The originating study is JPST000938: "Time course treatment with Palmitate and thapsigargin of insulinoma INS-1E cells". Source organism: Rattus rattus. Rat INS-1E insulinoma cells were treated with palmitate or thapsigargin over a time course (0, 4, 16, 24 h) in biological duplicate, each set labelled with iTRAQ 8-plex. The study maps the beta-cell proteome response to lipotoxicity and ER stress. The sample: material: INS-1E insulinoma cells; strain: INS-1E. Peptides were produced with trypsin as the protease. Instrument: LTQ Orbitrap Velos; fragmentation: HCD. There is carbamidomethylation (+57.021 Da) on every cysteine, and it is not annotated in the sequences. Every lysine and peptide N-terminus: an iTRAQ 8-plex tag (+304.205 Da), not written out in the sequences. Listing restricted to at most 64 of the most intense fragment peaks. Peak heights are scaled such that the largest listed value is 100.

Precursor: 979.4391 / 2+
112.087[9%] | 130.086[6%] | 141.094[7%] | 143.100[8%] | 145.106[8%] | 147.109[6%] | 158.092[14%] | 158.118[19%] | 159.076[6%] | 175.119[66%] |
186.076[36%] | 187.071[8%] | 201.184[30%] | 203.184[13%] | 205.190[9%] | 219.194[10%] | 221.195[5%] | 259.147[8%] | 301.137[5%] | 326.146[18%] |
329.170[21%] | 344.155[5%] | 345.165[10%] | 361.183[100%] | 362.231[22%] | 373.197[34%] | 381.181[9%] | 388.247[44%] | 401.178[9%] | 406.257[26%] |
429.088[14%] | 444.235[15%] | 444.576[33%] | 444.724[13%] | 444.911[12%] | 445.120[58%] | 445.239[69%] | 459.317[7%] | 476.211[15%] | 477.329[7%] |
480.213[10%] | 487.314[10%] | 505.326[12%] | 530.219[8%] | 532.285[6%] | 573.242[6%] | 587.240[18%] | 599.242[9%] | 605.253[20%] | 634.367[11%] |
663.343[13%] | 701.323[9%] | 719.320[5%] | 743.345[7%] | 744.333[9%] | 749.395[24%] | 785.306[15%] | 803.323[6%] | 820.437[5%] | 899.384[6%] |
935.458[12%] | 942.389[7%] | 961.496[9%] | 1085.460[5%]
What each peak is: y3 = 361.183 | y1 = 175.119 | b1 = 406.257 | b4 = 749.395 | y5 = 605.253 | y5-H2O = 587.240 | y4 = 476.211 | y1-NH3 = 158.092 | b2 = 505.326 | b6 = 935.458 | b3 = 634.367 | b2-H2O = 487.314 | y6-NH3 = 744.333 | int(DRE) = 401.178 | imm(R-NH3) = 112.087 | y6-H2O = 743.345 | a2 = 477.329 | y3-NH3 = 344.155 | b5 = 820.437
Peptide: TVEDADM[+15.9949]DREDGER
Assignment confidence: high
Mods: oxidation on M7; Monoisotopic mass: 1956.8638 Da; Precursor mass error: -0.1 ppm; Matched intensity: 36%; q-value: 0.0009; Protein match: Anaphase-promoting complex subunit 5 (Anapc5, A1L1K3); Residues: 157-170; Neutral mass: 1956.864 Da